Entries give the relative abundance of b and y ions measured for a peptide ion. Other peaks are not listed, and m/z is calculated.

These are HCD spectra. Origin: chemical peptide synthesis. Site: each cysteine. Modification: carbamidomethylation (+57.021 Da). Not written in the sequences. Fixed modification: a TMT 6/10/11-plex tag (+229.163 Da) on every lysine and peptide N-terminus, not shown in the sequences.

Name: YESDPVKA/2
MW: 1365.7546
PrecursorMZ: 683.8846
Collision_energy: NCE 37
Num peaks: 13
393.234 13 b1
447.313 19 y2
522.276 16 b2
546.381 4 y3
609.308 7 b3
639.361 10 b7 2+
643.434 99 y4
724.335 100 b4
758.461 4 y5
821.388 4 b5
845.493 7 y6
920.456 8 b6
974.536 7 y7

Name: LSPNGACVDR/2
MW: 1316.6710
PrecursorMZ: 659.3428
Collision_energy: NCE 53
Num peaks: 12
175.119 100 y1
290.146 7 y2
343.254 40 b1
389.214 4 y3
430.286 39 b2
549.245 2 y4
620.282 1 y5
641.382 4 b4
677.304 2 y6
698.403 8 b5
769.441 2 b6
888.399 1 y8

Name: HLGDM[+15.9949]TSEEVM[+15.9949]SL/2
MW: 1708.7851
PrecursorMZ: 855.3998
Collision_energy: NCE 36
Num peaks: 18
132.102 6 y1
219.134 14 y2
366.169 26 y3
367.229 45 b1
450.726 32 b6 2+
480.313 33 b2
494.242 18 b7 2+
537.335 14 b3
558.763 51 b8 2+
623.285 100 b9 2+
652.362 66 b4
672.819 11 b10 2+
799.397 20 b5
900.445 16 b6
987.477 10 b7
1116.519 18 b8
1245.562 34 b9
1344.630 7 b10

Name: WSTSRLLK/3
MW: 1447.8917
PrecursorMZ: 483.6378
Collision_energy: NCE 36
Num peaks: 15
245.184 3 y2 2+
376.276 100 y1
416.250 16 b1
423.292 5 y5 2+
424.235 38 b5 2+
473.816 3 y6 2+
480.777 7 b6 2+
489.360 68 y2
503.282 17 b2
517.332 26 y7 2+
537.319 10 b7 2+
602.444 41 y3
604.329 23 b3
691.361 15 b4
1033.657 3 y7

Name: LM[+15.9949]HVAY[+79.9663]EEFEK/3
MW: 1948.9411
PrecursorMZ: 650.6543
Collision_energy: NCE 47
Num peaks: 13
314.178 46 b3 2+
343.254 85 b1
363.712 14 b4 2+
376.276 100 y1
399.231 16 b5 2+
490.290 73 b2
505.318 53 y2
520.746 5 b6 2+
627.349 61 b3
652.387 34 y3
726.417 4 b4
781.429 13 y4
910.472 8 y5

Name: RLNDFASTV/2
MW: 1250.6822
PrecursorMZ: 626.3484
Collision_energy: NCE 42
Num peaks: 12
118.086 6 y1
219.134 13 y2
364.716 100 b4 2+
386.271 4 b1
438.250 19 b5 2+
473.769 12 b6 2+
517.285 6 b7 2+
567.809 1 b8 2+
613.398 3 b3
728.425 19 b4
875.494 5 b5
946.531 2 b6

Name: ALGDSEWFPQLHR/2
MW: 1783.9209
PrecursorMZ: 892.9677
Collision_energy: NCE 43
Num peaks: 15
175.119 92 y1
301.207 100 b1
312.178 16 y2
414.291 32 b2
425.262 8 y3
471.313 19 b3
586.340 92 b4
650.373 20 y5
673.372 37 b5
797.442 6 y6
802.414 80 b6
983.521 8 y7
988.494 20 b7
1135.562 5 b8
1199.596 10 y9

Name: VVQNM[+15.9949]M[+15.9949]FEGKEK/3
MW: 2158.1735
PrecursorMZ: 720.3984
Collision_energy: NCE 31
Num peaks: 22
329.239 79 b1
376.276 36 y1
428.307 43 b2
431.792 7 y3 2+
460.302 100 y4 2+
505.318 17 y2
524.824 17 y5 2+
556.366 30 b3
598.358 24 y6 2+
670.409 53 b4
671.876 11 y7 2+
745.393 5 y8 2+
817.444 9 b5
827.938 6 b10 2+
866.444 19 y10 2+
892.460 14 b11 2+
915.978 40 y11 2+
919.598 29 y4
964.479 6 b6
1048.640 15 y5
1195.709 9 y6
1240.590 10 b8

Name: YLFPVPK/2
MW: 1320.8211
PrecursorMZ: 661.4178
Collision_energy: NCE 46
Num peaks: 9
376.276 19 y1
393.234 78 b1
473.328 100 y2
506.318 43 b2
572.397 4 y3
653.386 23 b3
669.450 6 y4
750.439 2 b4
849.507 1 b5

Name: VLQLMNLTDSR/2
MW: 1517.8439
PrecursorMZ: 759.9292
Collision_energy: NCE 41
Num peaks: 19
175.119 17 y1
262.151 100 y2
329.239 38 b1
377.178 4 y3
442.323 22 b2
478.226 2 y4
570.381 37 b3
591.310 3 y5
683.465 24 b4
705.353 3 y6
814.506 11 b5
836.393 6 y7
928.549 12 b6
949.477 6 y8
1041.633 2 b7
1077.536 5 y9
1142.681 1 b8
1190.620 11 y10
1257.707 2 b9

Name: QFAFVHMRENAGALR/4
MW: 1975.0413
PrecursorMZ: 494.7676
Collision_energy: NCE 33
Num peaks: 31
120.081 41 immonium F
175.119 11 y1
288.203 3 y2
358.229 22 b1
359.240 3 y3
385.533 37 y10 3+
416.262 7 y4
418.556 5 y11 3+
443.746 5 y8 2+
459.243 4 b9 3+
467.579 2 y12 3+
480.269 5 b6 2+
487.299 4 y5
491.258 3 y13 3+
497.257 4 b10 3+
505.297 32 b2
509.267 41 y9 2+
539.943 2 b12 3+
576.334 45 b3
577.796 100 y10 2+
601.342 3 y6
627.330 32 y11 2+
700.864 21 y12 2+
723.403 32 b4
730.384 2 y7
736.383 5 y13 2+
745.382 3 b10 2+
809.411 2 b12 2+
809.917 4 y14 2+
822.471 7 b5
844.930 2 b13 2+

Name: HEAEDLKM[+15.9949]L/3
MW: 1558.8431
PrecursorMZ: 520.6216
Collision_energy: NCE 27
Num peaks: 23
132.102 4 y1
248.639 5 b2 2+
279.137 33 y2
284.158 14 b3 2+
318.701 4 y3 2+
348.679 21 b4 2+
367.229 7 b1
375.243 5 y4 2+
406.193 71 b5 2+
432.757 4 y5 2+
462.735 11 b6 2+
496.272 7 b2
497.278 3 y6 2+
567.309 9 b3
636.395 29 y3
641.364 100 b7 2+
696.351 11 b4
714.881 12 b8 2+
749.479 4 y4
811.378 22 b5
864.506 5 y5
924.462 3 b6
993.549 1 y6

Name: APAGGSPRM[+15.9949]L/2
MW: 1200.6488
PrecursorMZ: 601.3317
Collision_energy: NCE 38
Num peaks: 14
132.102 1 y1
279.137 3 y2
301.207 100 b1
398.260 2 b2
462.267 22 b8 2+
469.297 6 b3
526.319 5 b4
532.291 2 y4
535.784 3 b9 2+
583.340 7 b5
670.372 27 b6
733.366 2 y7
804.403 2 y8
901.456 11 y9